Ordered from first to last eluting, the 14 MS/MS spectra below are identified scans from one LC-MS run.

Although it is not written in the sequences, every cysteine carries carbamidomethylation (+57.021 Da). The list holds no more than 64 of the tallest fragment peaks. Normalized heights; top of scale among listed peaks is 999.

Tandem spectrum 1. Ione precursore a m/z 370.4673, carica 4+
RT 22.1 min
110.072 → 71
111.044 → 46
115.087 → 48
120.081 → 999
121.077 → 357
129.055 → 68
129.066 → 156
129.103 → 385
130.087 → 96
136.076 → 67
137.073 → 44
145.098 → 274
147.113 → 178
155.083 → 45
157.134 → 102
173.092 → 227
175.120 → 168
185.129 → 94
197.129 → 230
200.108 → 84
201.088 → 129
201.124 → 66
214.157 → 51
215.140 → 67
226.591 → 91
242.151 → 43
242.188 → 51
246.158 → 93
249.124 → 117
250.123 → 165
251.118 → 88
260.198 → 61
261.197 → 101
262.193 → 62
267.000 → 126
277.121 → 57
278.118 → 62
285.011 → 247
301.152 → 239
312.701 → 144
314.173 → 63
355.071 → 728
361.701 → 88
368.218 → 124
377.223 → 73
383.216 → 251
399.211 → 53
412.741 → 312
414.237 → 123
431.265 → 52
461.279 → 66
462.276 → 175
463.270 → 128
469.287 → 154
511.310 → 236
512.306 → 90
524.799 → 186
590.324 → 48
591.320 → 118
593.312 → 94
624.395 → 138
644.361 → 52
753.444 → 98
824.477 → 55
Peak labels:
175.120 y1 +R
246.158 y2 +A
383.216 y3 +H
511.310 y4 +K
624.395 y5 +I
312.701 y5^2+
753.444 y6 +E
377.223 y6^2+
824.477 y7 +A
412.741 y7^2+
469.287 y8^2+ +L
173.092 b2 +TA
301.152 b3 +Q
414.237 b4 +L
368.218 y6-18^2+
524.799 y9-17^2+
155.083 b2-18
644.361 b12-17^2+
145.098 a2
314.173 int(LAE)
110.072 Imm-H
Possible peptides:
#1 TAQLQLAEIKHAR | 0.99
Mass error: +2.4 ppm
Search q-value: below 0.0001

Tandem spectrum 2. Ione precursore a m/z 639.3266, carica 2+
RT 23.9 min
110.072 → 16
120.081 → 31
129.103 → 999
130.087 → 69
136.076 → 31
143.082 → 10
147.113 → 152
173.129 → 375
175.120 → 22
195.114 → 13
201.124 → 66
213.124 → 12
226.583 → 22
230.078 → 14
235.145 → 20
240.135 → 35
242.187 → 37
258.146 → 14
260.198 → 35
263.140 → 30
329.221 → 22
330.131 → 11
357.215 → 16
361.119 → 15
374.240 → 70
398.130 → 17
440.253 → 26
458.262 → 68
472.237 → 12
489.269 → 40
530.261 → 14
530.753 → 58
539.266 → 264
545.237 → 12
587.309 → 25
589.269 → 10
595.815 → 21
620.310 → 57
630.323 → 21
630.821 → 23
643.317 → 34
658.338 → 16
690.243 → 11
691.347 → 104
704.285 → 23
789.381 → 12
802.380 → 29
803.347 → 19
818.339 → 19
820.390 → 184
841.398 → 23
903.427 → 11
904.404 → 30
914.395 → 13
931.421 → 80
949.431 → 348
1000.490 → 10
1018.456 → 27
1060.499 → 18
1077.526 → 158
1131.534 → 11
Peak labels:
147.113 y1 +K
260.198 y2 +L
374.240 y3 +N
489.269 y4 +D
620.310 y5 +M
691.347 y6 +A
820.390 y7 +E
949.431 y8 +E
1077.526 y9 +K
539.266 y9^2+
595.815 y10^2+ +L
201.124 b2 +SL
329.221 b3 +K
458.262 b4 +E
587.309 b5 +E
658.338 b6 +A
789.381 b7 +M
904.404 b8 +D
1018.456 b9 +N
1131.534 b10 +L
129.103 y1-18
130.087 y1-17
242.187 y2-18
357.215 y3-17
472.237 y4-17
802.380 y7-18
931.421 y8-18
1060.499 y9-17
530.261 y9-18^2+
530.753 y9-17^2+
440.253 b4-18
173.129 a2
630.323 p-18^2+
630.821 p-17^2+
230.078 int(DN)
240.135 int(KE-18)
258.146 int(KE)
330.131 int(EEA)
361.119 int(MDN)
Possible peptides:
#1 SLKEEAMDNLK | 0.99
Mass error: +4.2 ppm
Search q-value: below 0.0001

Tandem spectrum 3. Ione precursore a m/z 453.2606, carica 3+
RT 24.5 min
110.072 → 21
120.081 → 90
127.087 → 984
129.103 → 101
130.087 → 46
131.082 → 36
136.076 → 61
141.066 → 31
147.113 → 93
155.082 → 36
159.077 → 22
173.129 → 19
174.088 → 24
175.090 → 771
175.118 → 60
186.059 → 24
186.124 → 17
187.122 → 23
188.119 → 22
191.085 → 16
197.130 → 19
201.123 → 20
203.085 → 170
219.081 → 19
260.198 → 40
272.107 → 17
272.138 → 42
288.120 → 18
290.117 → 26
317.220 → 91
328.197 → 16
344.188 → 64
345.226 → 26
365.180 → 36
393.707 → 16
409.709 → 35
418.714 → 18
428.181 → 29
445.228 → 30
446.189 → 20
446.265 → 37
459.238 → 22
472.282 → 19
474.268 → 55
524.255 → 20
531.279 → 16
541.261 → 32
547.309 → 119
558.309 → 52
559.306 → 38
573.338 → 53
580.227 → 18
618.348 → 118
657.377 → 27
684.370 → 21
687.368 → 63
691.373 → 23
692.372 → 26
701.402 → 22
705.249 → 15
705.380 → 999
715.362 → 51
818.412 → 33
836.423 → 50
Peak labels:
175.118 y1 +R
345.226 y3 +AV
474.268 y4 +E
573.338 y5 +V
701.402 y6 +Q
328.197 b3 +KAQ
459.238 b4 +M
558.309 b5 +V
657.377 b6 +V
684.370 y6-17
Possible peptides:
#1 KAQMVVQVEAVR | 0.90
Mass error: +3.8 ppm
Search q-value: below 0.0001

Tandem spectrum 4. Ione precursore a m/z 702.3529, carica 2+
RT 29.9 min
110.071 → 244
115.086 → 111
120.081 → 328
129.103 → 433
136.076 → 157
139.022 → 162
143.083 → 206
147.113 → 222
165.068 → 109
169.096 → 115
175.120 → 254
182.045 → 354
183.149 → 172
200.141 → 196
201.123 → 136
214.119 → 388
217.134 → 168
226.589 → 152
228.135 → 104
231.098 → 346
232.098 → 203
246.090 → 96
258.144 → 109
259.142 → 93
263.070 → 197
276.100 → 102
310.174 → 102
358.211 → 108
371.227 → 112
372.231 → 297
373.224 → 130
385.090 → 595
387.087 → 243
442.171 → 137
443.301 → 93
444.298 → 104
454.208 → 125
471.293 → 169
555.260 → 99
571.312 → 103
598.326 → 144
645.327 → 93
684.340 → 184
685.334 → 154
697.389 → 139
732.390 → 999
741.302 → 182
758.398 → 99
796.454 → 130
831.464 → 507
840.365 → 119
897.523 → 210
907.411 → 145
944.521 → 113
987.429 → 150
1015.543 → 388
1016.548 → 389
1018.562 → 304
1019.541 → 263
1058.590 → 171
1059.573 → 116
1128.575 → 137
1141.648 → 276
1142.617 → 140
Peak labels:
147.113 y1 +K
598.326 y6
697.389 y7 +V
796.454 y8 +V
897.523 y9 +T
1141.648 y11 +PF
571.312 y11^2+
263.070 b2 +DM[Oxidation]
129.103 y1-18
200.141 y2-18
201.123 y2-17
110.071 Imm-H
120.081 Imm-F
Possible peptides:
#1 DM[Oxidation]PFTVVGVHSAK | 0.99
Mass error: -0.2 ppm
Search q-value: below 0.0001

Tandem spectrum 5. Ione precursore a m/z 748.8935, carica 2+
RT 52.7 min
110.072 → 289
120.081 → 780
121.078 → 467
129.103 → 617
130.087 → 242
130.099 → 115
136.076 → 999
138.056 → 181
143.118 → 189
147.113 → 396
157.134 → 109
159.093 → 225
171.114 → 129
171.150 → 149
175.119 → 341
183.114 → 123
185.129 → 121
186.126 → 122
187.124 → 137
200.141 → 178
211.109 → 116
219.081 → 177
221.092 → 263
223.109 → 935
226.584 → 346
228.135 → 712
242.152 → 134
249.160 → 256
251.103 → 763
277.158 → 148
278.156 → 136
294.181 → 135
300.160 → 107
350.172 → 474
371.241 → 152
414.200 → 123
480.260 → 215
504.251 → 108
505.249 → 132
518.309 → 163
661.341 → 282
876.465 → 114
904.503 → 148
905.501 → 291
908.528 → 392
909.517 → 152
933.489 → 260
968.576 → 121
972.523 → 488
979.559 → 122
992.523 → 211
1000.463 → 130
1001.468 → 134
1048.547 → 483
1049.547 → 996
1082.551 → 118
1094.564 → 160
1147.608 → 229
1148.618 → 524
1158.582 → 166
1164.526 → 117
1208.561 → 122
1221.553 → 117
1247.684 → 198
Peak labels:
175.119 y1 +R
371.241 y3 +PV
518.309 y4 +F
1048.547 y10
1147.608 y11 +V
251.103 b2 +SY
350.172 b3 +V
223.109 a2
120.081 Imm-F
136.076 Imm-Y
Possible peptides:
#1 SYVVGSGELSFPVR | 0.99
Mass error: +3.6 ppm
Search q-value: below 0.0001

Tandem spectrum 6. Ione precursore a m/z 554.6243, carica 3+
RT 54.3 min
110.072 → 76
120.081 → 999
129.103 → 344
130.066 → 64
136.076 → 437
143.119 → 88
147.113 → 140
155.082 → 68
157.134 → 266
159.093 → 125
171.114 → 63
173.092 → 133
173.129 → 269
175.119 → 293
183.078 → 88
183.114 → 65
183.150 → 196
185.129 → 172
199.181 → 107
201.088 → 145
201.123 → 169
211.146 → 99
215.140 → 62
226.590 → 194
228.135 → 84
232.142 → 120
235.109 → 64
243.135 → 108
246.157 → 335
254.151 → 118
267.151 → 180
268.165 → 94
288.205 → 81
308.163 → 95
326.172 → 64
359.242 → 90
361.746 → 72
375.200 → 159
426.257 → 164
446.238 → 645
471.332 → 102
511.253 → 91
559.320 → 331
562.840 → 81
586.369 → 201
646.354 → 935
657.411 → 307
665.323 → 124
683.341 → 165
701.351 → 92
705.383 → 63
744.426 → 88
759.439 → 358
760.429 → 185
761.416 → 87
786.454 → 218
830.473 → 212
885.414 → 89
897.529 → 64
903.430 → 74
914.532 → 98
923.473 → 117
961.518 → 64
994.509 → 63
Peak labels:
175.119 y1 +R
246.157 y2 +A
375.200 y3 +E
446.238 y4 +A
559.320 y5 +L
646.354 y6 +S
759.439 y7 +L
830.473 y8 +A
961.518 y9 +M
201.088 b2 +EA
701.351 b7
903.430 b9 +MA
183.078 b2-18
511.253 b5-18
683.341 b7-18
885.414 b9-18
173.092 a2
Possible peptides:
#1 EAVQTATMALSLAEAR | 0.99
Mass error: +3.4 ppm
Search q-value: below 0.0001

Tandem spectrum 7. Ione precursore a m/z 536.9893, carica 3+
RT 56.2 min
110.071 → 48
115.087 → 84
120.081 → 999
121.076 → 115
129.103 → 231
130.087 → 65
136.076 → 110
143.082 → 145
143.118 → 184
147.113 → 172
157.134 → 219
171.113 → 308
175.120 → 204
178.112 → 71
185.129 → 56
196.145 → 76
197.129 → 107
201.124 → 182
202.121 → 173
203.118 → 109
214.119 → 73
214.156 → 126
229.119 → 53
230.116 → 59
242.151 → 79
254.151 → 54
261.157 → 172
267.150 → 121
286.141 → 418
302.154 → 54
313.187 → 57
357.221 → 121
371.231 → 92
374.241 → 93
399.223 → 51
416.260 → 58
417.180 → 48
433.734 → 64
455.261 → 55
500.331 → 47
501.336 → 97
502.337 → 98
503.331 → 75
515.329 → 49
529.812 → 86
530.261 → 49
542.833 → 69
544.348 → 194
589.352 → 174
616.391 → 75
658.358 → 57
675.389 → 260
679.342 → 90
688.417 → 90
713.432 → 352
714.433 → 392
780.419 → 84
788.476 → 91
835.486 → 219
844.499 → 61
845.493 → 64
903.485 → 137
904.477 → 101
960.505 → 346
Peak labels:
175.120 y1 +R
416.260 y4 +AAV
515.329 y5 +V
713.432 y7 +PT
357.221 y7^2+
143.082 b2 +AA
214.119 b3 +A
313.187 b4 +V
455.261 b6 +AA
115.087 a2
Possible peptides:
#1 AAAVAAVASAIPTVAAVR | 0.90
Mass error: +6.3 ppm
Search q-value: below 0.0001
Another precursor seems to contribute: LGDIMGLLNK, charge 2, m/z 537.30; its peaks: y1 147.113, b2 171.113, y2 261.157, b3 286.141, y3 374.241, b4 399.223, y5 544.348, y6 675.389, y7 788.476

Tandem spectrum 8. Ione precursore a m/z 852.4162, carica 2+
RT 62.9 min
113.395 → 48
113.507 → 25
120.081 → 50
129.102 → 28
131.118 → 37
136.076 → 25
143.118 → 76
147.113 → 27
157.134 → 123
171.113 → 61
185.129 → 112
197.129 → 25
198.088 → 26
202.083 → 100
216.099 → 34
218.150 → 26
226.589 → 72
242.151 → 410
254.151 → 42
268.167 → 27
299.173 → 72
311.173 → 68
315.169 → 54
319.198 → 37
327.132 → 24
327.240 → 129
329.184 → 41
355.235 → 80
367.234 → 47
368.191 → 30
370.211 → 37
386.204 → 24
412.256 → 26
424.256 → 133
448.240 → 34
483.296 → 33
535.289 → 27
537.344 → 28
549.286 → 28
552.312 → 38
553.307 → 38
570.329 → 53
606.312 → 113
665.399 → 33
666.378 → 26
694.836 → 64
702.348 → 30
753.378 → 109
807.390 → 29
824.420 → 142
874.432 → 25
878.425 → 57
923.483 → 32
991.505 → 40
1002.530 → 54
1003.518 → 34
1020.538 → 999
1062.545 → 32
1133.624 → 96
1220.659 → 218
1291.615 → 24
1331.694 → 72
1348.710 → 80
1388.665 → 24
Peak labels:
807.390 y6
878.425 y7 +A
991.505 y8 +L
1062.545 y9 +A
1291.615 y12 +GGD
1388.665 y13 +P
694.836 y13^2+
702.348 y5-18
Possible peptides:
#1 IDSPGGDALASDLMWR | 0.90
Mass error: +11.4 ppm
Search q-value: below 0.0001
From protein: Serine protease SPPA, chloroplastic (SPPA, Q9C9C0)
Another precursor seems to contribute: ALGLQSLPVAFGTETAK, charge 2, m/z 851.98; its peaks: y1 147.113, b2 185.129, y2 218.150, b3 242.151, y3 319.198, b4 355.235, y4 448.240, b5 483.296, b6 570.329, y6 606.312, y7 753.378, y8 824.420, y9 923.483, y10 1020.538, y11 1133.624, y12 1220.659, y13 1348.710

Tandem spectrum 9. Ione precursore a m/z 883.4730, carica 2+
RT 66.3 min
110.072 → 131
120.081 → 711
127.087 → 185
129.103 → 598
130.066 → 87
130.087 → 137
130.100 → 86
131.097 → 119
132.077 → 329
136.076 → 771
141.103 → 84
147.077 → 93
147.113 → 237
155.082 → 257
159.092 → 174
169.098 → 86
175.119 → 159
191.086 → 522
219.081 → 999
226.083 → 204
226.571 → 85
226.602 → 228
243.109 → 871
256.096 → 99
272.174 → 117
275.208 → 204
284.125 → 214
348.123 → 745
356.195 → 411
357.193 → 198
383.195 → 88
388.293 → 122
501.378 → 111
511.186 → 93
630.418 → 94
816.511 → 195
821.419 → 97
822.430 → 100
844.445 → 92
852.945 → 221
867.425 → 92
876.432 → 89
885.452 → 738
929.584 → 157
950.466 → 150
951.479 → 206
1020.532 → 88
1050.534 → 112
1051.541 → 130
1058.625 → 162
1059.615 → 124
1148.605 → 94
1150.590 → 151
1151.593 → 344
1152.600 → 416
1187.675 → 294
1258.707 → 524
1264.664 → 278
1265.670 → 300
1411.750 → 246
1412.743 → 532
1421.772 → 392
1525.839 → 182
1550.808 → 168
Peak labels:
175.119 y1 +R
821.419 y7
950.466 y8 +E
1150.590 y10 +TV
243.109 b2 +NQ
356.195 b3 +I
226.083 b2-17
120.081 Imm-F
Possible peptides:
#1 NQIFITVENFGLNTR | 0.90
Mass error: +8.8 ppm
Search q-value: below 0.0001
From protein: NAD(P)H-quinone oxidoreductase subunit 5, chloroplastic (ndhF, P56752)

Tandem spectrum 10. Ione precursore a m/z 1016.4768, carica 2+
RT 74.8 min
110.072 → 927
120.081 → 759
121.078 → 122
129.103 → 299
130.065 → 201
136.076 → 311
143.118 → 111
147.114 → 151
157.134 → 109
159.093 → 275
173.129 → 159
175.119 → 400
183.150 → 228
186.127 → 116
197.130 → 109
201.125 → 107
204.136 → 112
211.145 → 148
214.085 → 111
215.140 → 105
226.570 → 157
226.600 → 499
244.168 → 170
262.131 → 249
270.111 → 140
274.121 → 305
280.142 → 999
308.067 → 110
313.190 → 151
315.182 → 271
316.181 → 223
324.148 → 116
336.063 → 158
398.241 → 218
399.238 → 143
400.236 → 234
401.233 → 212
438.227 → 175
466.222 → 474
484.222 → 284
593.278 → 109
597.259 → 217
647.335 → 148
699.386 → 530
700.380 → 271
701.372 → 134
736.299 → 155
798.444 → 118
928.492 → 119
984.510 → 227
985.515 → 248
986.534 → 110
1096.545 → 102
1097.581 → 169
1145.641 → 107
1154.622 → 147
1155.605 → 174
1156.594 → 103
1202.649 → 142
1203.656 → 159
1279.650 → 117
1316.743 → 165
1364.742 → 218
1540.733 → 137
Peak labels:
147.114 y1 +K
204.136 y2 +G
647.335 y6
1279.650 y12
1540.733 y14 +TC
274.121 b2 +IC
593.278 b5 +FAT
129.103 y1-18
120.081 Imm-F
Possible peptides:
#1 ICFATCFDSGILSDLQGK | 0.90
Mass error: -2.5 ppm
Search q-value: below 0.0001

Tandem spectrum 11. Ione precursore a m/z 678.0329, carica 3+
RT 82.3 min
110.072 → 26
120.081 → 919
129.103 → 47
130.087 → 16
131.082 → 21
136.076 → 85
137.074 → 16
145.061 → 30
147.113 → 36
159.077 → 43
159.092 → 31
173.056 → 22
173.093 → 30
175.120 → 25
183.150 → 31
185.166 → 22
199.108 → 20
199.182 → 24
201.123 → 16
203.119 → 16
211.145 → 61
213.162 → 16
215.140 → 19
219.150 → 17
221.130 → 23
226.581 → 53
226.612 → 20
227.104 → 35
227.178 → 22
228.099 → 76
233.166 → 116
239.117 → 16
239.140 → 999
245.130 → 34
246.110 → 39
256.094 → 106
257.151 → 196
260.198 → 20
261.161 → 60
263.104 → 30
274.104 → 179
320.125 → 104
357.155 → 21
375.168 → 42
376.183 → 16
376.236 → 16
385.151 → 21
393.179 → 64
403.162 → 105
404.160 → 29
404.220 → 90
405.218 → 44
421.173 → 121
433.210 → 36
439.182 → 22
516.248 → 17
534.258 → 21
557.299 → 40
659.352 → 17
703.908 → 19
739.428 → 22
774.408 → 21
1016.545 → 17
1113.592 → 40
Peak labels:
147.113 y1 +K
260.198 y2 +L
774.408 y6
1113.592 y9 +PEL
557.299 y9^2+
261.161 b2 +FL
1016.545 b11
129.103 y1-18
130.087 y1-17
233.166 a2
120.081 Imm-F
136.076 Imm-Y
Possible peptides:
#1 FLGGAFVGAVPELTYSYLK | 0.90
Mass error: +2.5 ppm
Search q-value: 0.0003

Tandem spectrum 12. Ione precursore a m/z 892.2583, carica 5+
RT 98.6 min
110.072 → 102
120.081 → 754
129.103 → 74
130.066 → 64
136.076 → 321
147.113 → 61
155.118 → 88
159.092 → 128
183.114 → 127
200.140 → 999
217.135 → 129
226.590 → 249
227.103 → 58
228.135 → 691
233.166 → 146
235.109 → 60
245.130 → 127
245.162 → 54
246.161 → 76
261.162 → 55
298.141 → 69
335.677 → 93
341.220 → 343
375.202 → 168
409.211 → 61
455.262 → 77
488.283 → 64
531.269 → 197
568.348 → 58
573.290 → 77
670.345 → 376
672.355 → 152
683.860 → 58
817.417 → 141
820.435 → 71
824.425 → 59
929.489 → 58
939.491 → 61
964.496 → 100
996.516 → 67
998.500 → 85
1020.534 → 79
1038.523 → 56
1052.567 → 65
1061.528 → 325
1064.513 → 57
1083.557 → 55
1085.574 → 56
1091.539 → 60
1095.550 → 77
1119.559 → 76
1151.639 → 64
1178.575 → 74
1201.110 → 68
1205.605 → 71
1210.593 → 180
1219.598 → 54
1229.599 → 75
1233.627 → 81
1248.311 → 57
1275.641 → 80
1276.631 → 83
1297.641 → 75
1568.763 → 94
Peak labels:
573.290 y4
670.345 y5 +P
335.677 y5^2+
817.417 y6 +F
409.211 y6^2+
964.496 y7 +F
1061.528 y8 +P
531.269 y8^2+
1275.641 y10 +TL
820.435 y13^2+ +HQV
998.500 y16^2+ +NNQ
1119.559 y18^2+ +LE
1201.110 y19^2+ +Y
1091.539 y26^3+
1210.593 y29^3+ +PFL
1248.311 y30^3+ +I
228.135 b2 +NL
341.220 b3 +I
455.262 b4 +N
568.348 b5 +L
1020.534 b17-17^2+
200.140 a2
217.135 int(PF-28)
233.166 int(LF-28)
245.130 int(PF)
261.162 int(LF)
375.202 int(NLF)
110.072 Imm-H
120.081 Imm-F
136.076 Imm-Y
Possible peptides:
#1 NLINLFIPFLHVEEETFYLENNQHQVTLPFFPFHNR | 0.90
Mass error: +2.6 ppm
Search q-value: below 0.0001
From protein: DNA-directed RNA polymerase subunit alpha (rpoA, P56762)

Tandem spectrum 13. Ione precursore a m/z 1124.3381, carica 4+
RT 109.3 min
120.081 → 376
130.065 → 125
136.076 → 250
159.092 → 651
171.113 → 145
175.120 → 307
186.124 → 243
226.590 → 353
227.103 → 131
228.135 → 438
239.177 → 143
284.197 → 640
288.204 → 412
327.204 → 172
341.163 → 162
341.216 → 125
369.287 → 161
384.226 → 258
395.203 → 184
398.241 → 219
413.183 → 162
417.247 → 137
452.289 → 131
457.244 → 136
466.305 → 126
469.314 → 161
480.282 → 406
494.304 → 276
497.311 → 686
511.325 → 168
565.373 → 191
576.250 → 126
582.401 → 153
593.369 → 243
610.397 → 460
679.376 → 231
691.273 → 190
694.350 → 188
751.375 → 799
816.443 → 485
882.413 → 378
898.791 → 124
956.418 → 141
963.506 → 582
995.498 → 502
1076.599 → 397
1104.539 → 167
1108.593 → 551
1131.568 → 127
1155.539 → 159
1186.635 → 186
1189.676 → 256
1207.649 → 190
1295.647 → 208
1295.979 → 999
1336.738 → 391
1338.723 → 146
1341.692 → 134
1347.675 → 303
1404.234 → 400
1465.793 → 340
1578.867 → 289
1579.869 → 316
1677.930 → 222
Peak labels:
175.120 y1 +R
288.204 y2 +I
417.247 y3 +E
679.376 y5 +YV
816.443 y6 +H
963.506 y7 +F
1076.599 y8 +L
1189.676 y9 +I
1336.738 y10 +F
1465.793 y11 +E
1578.867 y12 +I
1677.930 y13 +V
1295.647 y32^3+
171.113 b2 +IG
284.197 b3 +I
511.325 b5 +IN
610.397 b6 +V
494.304 b5-17
593.369 b6-17
582.401 a6
186.124 int(GK)
227.103 int(PE)
228.135 int(IN)
327.204 int(INV)
341.216 int(IIN)
398.241 int(GIIN)
413.183 int(PEW)
576.250 int(PEWY)
691.273 int(PEWYD)
120.081 Imm-F
136.076 Imm-Y
159.092 Imm-W
1579.869 y12 isotope
Possible peptides:
#1 IGIINVPEWYDAGKEQYFASSSTLFVIEFILFHYVEIR | 0.90
Mass error: +5.5 ppm
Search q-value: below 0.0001

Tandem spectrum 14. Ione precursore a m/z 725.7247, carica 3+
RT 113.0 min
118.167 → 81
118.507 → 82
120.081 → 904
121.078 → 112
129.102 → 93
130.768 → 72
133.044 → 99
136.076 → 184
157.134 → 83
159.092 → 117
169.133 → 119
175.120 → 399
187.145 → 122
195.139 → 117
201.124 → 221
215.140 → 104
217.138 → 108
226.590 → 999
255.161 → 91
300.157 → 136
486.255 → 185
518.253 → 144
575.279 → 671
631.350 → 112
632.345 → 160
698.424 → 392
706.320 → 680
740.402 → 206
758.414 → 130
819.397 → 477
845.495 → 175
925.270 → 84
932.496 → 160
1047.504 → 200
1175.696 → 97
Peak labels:
175.120 y1 +R
518.253 y4 +EVD
575.279 y5 +G
706.320 y6 +M
819.397 y7 +I
932.496 y8 +I
1047.504 y9 +D
300.157 b3 +LAD
758.414 b7
740.402 b7-18
157.134 a2
187.145 int(TI-28)
201.124 int(SI)
215.140 int(TI)
Possible peptides:
#1 LADIMTILGSIDIIMGEVDR | 0.90
Mass error: +9.0 ppm
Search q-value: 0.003
From protein: NAD(P)H-quinone oxidoreductase subunit H, chloroplastic (ndhH, P56753)

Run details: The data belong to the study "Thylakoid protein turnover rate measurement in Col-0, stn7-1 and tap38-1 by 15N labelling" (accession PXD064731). The sample was taken from Arabidopsis thaliana. The sample: strain: Col-0; genotype: wild type; treatment: 15N metabolic labelling. The proteins had been digested by trypsin. Acquisition: HCD on Orbitrap Exploris 240.